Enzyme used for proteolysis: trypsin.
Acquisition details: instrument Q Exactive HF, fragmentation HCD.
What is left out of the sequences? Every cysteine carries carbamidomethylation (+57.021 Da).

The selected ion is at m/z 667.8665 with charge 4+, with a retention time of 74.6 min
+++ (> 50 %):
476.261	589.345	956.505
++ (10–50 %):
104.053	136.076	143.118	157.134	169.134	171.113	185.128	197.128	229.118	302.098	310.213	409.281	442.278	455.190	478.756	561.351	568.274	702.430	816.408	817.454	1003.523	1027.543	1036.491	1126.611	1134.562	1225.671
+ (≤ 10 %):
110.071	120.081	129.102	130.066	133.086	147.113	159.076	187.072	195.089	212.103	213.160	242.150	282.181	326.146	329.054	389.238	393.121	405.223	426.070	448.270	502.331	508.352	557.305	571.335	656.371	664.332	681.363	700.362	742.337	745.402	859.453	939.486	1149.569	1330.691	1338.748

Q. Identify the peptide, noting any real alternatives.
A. HGPLALIDADMPVIVVAPNNELLEK
Probability correct: 99%

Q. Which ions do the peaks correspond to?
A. immonium M (104.053) | immonium H (110.071) | y1-H2O (129.102) | y2-NH3++ (130.066) | int(VA-CO) (143.118) | y1 (147.113) | int(LA-CO) (157.134) | int(DA-CO) (159.076) | int(PV-CO) (169.134) | int(VA) (171.113) | int(LA) (185.128) | int(DA) (187.072) | b2 (195.089) | int(PV) (197.128) | int(PN) (212.103) | int(VI) (213.160) | int(ID) (229.118) | int(PLA) (282.181) | int(DAD) (302.098) | int(PVI) (310.213) | int(PNN) (326.146) | y3 (389.238) | b4 (405.223) | int(PVIV) (409.281) | a5 (448.270) | int(PNNE) (455.190) | b5 (476.261) | y8++ (478.756) | int(PLALI) (508.352) | a6 (561.351) | int(PNNEL) (568.274) | b6-H2O (571.335) | b6 (589.345) | b7 (702.430) | y6 (745.402) | b8 (817.454) | y7 (859.453) | y8-NH3 (939.486) | y8 (956.505) | b10 (1003.523) | y9 (1027.543) | y10 (1126.611) | b11 (1134.562) | y11 (1225.671) | b13 (1330.691)

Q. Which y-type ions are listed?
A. y1, y3, y6, y7, y8, y9, y10 and y11.

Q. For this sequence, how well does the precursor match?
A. Error in ppm: +2.4 (calculated m/z 667.8649).